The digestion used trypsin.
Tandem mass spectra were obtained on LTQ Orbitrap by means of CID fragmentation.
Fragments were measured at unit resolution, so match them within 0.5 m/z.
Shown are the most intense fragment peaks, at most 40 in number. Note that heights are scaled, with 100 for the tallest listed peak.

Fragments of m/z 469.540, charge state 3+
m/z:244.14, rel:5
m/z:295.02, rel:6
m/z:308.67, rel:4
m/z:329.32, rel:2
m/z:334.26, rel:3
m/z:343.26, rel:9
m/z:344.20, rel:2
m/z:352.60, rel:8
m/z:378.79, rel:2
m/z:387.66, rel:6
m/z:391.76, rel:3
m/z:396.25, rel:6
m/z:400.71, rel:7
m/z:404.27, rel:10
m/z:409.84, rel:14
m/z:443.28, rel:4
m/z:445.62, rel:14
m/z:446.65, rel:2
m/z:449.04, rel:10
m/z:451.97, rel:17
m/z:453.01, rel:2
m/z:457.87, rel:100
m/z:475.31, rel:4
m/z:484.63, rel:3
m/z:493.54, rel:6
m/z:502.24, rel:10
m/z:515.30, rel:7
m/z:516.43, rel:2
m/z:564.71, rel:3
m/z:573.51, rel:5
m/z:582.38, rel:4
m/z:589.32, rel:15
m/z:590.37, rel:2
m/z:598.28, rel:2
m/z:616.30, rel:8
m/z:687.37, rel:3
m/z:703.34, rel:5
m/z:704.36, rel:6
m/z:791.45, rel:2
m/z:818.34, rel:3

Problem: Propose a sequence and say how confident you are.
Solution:
1. VHDYTSDNAC[+57.0215]PK (99%)

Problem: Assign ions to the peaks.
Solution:
y2	244.14
b5^2	308.67
b3-H2O	334.26
b6-H2O^2	343.26
y7^2	396.25
b7-H2O^2	400.71
y3	404.27
b7^2	409.84
b8-H2O^2	457.87
y4	475.31
b9^2	502.24
b4	515.30
b4 isotope	516.43
b10^2	582.38
y5	589.32
y5 isotope	590.37
b5-H2O	598.28
b5	616.30
y6-NH3	687.37
b6	703.34
y6	704.36
y7	791.45
b7	818.34

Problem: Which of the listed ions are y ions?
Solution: y2, y3, y4, y5, y6 and y7.

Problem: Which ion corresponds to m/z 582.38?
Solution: m/z 582.38 is identified as b10^2, representing the first 10 residues (VHDYTSDNAC), charge 2+.

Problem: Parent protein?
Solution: BMP family ABC transporter substrate-binding protein (E0H31_12480, A0A8G2MQV7, Rhizobium leguminosarum), residues 319 to 330 (other genes whose proteins hold it: 1).